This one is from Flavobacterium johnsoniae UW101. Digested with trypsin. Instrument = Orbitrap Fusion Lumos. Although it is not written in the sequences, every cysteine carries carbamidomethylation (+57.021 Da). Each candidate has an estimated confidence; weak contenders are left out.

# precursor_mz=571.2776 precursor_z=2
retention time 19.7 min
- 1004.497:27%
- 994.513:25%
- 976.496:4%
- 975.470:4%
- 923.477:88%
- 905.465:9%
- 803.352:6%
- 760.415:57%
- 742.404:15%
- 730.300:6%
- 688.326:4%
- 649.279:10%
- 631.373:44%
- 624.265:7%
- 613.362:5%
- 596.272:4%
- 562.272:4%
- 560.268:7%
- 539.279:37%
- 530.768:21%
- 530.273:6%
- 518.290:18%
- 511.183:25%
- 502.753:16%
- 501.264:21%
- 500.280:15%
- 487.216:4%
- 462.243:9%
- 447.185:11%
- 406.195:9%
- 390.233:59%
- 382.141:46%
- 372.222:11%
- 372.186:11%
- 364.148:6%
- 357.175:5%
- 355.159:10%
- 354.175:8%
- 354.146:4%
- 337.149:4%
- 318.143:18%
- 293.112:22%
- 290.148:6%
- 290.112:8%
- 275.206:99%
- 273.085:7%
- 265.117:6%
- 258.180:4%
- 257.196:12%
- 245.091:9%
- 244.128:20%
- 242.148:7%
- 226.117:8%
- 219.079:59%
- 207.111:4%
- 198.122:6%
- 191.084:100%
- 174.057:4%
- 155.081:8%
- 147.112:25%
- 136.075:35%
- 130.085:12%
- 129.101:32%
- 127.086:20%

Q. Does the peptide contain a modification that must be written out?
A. Yes, the peptide bears oxidation on M1 and deamidation on N7.

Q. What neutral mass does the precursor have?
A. Computed: 1140.541 Da. Method: (m/z − 1.00728) × 2.

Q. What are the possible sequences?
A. M[Oxidation]AYEIQN[Deamidated]KK (very high)

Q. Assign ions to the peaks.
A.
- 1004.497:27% ?
- 994.513:25% y8
- 976.496:4% y8-H2O
- 975.470:4% ?
- 923.477:88% y7
- 905.465:9% y7-H2O
- 803.352:6% b7-CH4SO
- 760.415:57% y6
- 742.404:15% y6-H2O
- 730.300:6% ?
- 688.326:4% b6-CH4SO
- 649.279:10% ?
- 631.373:44% y5
- 624.265:7% b5
- 613.362:5% ?
- 596.272:4% a5
- 562.272:4% prec-H2O++
- 560.268:7% b5-CH4SO
- 539.279:37% prec-CH4SO++
- 530.768:21% ?
- 530.273:6% ?
- 518.290:18% y4
- 511.183:25% b4
- 502.753:16% ?
- 501.264:21% y4-NH3
- 500.280:15% y4-H2O
- 487.216:4% ?
- 462.243:9% y7++
- 447.185:11% b4-CH4SO
- 406.195:9% internal-YEI
- 390.233:59% y3
- 382.141:46% b3
- 372.222:11% y3-H2O
- 372.186:11% internal-QN[Deamidated]K
- 364.148:6% internal-AYE
- 357.175:5% internal-IQN[Deamidated]
- 355.159:10% ?
- 354.175:8% ?
- 354.146:4% a3
- 337.149:4% ?
- 318.143:18% b3-CH4SO
- 293.112:22% internal-YE
- 290.148:6% ?
- 290.112:8% ?
- 275.206:99% y2
- 273.085:7% ?
- 265.117:6% internal-YE-CO
- 258.180:4% y2-NH3
- 257.196:12% y2-H2O
- 245.091:9% ?
- 244.128:20% internal-N[Deamidated]K
- 242.148:7% internal-IQ
- 226.117:8% ?
- 219.079:59% b2
- 207.111:4% ?
- 198.122:6% ?
- 191.084:100% a2
- 174.057:4% ?
- 155.081:8% b2-CH4SO
- 147.112:25% y1
- 136.075:35% immonium Y
- 130.085:12% y1-NH3
- 129.101:32% y1-H2O
- 127.086:20% ?

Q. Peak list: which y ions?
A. y1, y2, y3, y4, y5, y6, y7 and y8.

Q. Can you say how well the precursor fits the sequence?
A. Calc. m/z 571.2815, error -6.9 ppm.